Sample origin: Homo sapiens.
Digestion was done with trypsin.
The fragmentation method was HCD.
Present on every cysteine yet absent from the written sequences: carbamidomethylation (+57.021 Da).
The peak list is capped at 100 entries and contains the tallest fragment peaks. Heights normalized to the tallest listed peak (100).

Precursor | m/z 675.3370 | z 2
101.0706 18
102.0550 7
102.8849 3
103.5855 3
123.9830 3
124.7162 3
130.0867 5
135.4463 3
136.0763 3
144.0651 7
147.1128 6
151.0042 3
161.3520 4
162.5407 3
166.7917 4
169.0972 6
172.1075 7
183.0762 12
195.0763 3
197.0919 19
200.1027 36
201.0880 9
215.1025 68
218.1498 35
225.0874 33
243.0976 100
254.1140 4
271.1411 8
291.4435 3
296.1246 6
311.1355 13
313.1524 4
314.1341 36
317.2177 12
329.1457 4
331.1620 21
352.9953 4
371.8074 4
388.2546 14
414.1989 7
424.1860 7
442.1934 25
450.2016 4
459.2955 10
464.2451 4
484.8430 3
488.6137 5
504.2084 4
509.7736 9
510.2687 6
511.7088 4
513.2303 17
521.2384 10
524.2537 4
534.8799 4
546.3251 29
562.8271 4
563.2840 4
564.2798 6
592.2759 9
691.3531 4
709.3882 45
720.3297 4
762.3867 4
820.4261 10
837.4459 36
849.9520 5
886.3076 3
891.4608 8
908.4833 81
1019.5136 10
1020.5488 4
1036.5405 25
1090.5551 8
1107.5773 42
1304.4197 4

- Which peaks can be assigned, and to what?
  - imm(Q), 101.0706
- imm(E), 102.0550
- y1-NH3, 130.0867
- imm(Y), 136.0763
- y1, 147.1128
- int(AQ-CO), 172.1075
- int(EA-H2O), 183.0762
- int(AQ), 200.1027
- int(EA), 201.0880
- a2, 215.1025
- y2, 218.1498
- b2-H2O, 225.0874
- b2, 243.0976
- int(AQA), 271.1411
- b3-H2O, 296.1246
- int(EAQ-H2O), 311.1355
- b3, 314.1341
- y3, 317.2177
- int(EAQ), 329.1457
- y4, 388.2546
- a4, 414.1989
- b4-H2O, 424.1860
- b4, 442.1934
- int(AQYS), 450.2016
- y5, 459.2955
- y10-H2O^2, 509.7736
- b5, 513.2303
- y6, 546.3251
- y7, 709.3882
- y8-NH3, 820.4261
- y8, 837.4459
- y9-NH3, 891.4608
- y9, 908.4833
- y10-NH3, 1019.5136
- y10, 1036.5405
- y11-NH3, 1090.5551
- y11, 1107.5773

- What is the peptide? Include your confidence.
  [+42.0106]-AEAQAQYSAAVAK (confidence 99%)

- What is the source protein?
  Inter-alpha-trypsin inhibitor heavy chain H4 (ITIH4, Q14624), residues 99 to 111.

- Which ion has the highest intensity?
  m/z 243.0976 is identified as b2, representing the first 2 residues (AE), charge 1+.

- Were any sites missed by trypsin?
  None present.